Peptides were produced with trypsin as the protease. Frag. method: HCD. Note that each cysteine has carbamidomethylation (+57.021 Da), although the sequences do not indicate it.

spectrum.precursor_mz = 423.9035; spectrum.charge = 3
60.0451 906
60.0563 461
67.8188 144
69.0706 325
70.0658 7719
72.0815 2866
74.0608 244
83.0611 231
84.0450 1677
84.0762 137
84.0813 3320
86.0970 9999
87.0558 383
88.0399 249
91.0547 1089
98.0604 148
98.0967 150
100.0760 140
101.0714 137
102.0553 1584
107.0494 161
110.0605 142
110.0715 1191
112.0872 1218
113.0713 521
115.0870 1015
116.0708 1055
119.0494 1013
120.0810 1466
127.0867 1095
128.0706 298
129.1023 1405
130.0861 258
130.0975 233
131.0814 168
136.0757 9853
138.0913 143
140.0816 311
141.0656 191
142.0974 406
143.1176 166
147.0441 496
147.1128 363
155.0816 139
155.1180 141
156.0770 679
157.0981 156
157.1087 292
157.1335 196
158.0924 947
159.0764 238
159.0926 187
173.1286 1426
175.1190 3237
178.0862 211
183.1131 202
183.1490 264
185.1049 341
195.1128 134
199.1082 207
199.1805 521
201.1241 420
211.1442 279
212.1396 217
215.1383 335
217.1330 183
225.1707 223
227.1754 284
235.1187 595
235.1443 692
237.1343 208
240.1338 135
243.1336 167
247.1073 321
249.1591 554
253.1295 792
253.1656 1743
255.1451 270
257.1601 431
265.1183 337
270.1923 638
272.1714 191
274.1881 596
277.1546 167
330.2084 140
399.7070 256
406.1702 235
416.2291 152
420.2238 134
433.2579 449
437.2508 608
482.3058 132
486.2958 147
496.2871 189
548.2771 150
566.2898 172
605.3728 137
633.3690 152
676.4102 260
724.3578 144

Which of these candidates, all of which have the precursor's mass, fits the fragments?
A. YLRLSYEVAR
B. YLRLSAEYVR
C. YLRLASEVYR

Answer: B (YLRLSAEYVR). b and y ions matched: 6 for A, 9 for B and 7 for C.

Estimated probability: 99%
Peak assignments:
  175.1190 y1
  274.1881 y2
  437.2508 y3
  566.2898 y4
  724.3578 y6
  277.1546 b2
  433.2579 b3
  217.1330 b3^2
  633.3690 b5
  157.1087 y1-18
  158.0924 y1-17
  257.1601 y2-17
  420.2238 y3-17
  548.2771 y4-18
  416.2291 b3-17
  249.1591 a2
  605.3728 a5
  60.0451 S immonium
  72.0815 V immonium
  84.0450 E-18 immonium
  86.0970 L/I immonium
  102.0553 E immonium
  112.0872 R-17 immonium
  136.0757 Y immonium